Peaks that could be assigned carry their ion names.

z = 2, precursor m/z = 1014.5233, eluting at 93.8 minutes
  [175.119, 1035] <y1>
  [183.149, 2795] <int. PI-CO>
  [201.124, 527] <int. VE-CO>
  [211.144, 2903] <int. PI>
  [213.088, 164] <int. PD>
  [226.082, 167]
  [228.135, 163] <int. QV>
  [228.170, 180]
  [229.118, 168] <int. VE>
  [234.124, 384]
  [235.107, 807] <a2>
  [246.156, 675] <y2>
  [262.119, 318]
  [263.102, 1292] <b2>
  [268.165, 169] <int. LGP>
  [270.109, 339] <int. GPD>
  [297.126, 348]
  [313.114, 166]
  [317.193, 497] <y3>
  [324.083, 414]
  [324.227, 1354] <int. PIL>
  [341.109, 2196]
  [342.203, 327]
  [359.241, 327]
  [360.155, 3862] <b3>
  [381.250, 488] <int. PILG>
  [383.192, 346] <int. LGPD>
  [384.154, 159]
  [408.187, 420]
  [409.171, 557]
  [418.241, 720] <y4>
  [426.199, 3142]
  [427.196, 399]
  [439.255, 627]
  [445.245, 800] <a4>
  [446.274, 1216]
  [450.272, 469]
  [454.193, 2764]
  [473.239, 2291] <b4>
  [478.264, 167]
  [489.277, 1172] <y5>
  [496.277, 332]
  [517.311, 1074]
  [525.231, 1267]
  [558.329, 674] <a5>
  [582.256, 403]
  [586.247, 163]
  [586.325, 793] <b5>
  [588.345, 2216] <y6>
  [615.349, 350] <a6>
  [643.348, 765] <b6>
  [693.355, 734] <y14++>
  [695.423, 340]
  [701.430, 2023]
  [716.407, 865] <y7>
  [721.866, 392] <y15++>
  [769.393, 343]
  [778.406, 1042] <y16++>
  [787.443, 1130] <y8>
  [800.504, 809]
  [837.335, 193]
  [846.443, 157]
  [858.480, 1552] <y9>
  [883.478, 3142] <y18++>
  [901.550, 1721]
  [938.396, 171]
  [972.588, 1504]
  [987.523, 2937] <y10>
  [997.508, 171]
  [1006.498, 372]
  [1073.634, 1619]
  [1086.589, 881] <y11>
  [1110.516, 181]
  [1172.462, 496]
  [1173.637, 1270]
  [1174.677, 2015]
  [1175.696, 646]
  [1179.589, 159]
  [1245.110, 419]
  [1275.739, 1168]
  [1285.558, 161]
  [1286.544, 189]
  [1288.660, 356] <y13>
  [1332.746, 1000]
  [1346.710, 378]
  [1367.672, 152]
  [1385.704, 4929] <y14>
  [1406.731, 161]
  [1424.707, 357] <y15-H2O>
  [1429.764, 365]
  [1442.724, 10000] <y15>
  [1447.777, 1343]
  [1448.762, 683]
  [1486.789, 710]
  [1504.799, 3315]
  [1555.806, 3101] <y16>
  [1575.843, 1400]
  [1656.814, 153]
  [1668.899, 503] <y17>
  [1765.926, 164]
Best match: DFPILGPDSVEAAQVATAAR
Chance of being right: 99%
Chemical formula: C89H142N24O30
Theoretical neutral mass: 2027.0324 Da
Error: -0.2 ppm
Explained intensity: 57%
Bond coverage: 17 of 19
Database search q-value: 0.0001

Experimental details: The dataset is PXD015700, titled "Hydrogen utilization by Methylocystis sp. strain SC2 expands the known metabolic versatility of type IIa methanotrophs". The sample originates from Methylocystis hydrogenophila. The sample: strain: SC2; material: cells. Digestion protease: trypsin. MS/MS acquired on Q Exactive.